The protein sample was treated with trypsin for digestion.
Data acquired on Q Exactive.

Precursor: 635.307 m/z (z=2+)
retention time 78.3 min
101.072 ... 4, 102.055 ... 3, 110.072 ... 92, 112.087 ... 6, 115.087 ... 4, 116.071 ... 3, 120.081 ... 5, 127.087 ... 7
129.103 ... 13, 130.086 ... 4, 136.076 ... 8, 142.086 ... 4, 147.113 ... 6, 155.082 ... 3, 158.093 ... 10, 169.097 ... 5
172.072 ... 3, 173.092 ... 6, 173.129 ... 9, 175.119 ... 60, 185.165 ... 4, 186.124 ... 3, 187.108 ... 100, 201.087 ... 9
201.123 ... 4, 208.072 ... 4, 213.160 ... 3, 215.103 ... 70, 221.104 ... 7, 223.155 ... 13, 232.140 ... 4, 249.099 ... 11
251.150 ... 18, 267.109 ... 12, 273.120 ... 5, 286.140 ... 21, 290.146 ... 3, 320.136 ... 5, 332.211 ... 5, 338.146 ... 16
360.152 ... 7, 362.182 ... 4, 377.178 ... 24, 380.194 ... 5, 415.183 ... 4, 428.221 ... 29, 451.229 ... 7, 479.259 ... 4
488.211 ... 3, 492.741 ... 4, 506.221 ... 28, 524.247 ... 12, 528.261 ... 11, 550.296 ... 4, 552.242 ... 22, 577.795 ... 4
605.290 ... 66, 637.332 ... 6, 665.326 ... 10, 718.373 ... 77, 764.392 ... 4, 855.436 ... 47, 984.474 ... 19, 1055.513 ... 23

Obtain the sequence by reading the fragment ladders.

The precursor, m/z 635.307 with charge state 2+, has neutral mass 1268.599 Da.

y-ion series, C-terminus onward, starting at 19.018 (water plus a proton):
y1 175.119: +156.101 = R
y2 290.146: +115.027 = D
y3 377.178: +87.032 = S
y4 506.221: +129.043 = E
y5 605.290: +99.069 = V
y6 718.373: +113.083 = L/I
y7 855.436: +137.063 = H
y8 984.474: +129.038 = E
y9 1055.513: +71.039 = A
The last y ion falls 214.09 short of MH+, which corresponds to possibly D + V

Take a proton (1.007) as the start and read the b series from the N-terminus:
b2 215.103: +214.096 = possibly D + V
b3 286.140: +71.037 = A
b4 415.183: +129.043 = E
b5 552.242: +137.059 = H
b6 665.326: +113.084 = L/I
b7 764.392: +99.066 = V

The steps fix <214.096>AEHLVESDR, where a mass stands for residues that they leave open. L stands for leucine or isoleucine, which have the same mass.

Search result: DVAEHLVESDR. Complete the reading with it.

DV accounts for the 214.096 gap (calc. 214.095).
Its calculated mass is 1268.600 Da, and the precursor gives 1268.599.

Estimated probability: 0.99
Labelled peaks:
  102.055 imm(E)
  110.072 imm(H)
  112.087 imm(R-NH3)
  158.093 y1-NH3
  173.092 internal-AE-CO
  175.119 y1
  185.165 internal-LV-CO
  187.108 a2
  201.087 internal-AE
  213.160 internal-LV
  215.103 b2
  223.155 internal-HL-CO
  249.099 internal-EH-H2O
  251.150 internal-HL
  267.109 internal-EH
  273.120 y2-NH3
  286.140 b3
  290.146 y2
  320.136 internal-AEH-H2O
  338.146 internal-AEH
  360.152 y3-NH3
  362.182 internal-EHL-H2O
  377.178 y3
  380.194 internal-EHL
  415.183 b4
  428.221 y7++
  451.229 internal-AEHL
  479.259 internal-EHLV
  488.211 y4-H2O
  492.741 y8++
  506.221 y4
  524.247 a5
  528.261 y9++
  552.242 b5
  577.795 y10++
  605.290 y5
  637.332 a6
  665.326 b6
  718.373 y6
  764.392 b7
  855.436 y7
  984.474 y8
  1055.513 y9